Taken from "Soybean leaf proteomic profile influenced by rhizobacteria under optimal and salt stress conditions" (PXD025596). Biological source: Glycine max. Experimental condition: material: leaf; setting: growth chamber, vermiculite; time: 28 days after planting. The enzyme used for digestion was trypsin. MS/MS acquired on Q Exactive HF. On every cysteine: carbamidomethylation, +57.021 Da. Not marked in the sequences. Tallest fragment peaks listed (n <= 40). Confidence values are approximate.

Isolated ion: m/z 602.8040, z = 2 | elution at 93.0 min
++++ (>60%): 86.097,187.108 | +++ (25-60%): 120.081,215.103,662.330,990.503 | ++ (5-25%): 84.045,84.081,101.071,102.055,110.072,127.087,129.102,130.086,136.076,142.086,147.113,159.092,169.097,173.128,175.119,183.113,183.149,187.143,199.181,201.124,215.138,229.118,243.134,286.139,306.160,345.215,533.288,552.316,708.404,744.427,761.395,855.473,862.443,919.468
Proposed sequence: DVAGTVEQVMR (prob. 0.99)
Modifications: none
Theoretical neutral mass: 1203.5918 Da
Explained intensity: 52%
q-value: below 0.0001
Neutral mass: 1203.593 Da
Order not shown by the fragments: D1-V2, Q8-V9
Annotation: 175.12 is y1; 306.16 is y2; 533.29 is y4; 662.33 is y5; 761.40 is y6; 862.44 is y7; 919.47 is y8; 990.50 is y9; 215.10 is b2; 286.14 is b3; 187.11 is a2; 173.13 is internal TV-CO; 183.11 is internal TV-H2O; 201.12 is internal TV; 229.12 is internal VE; 84.05 is E-H2O immonium; 101.07 is Q immonium; 102.06 is E immonium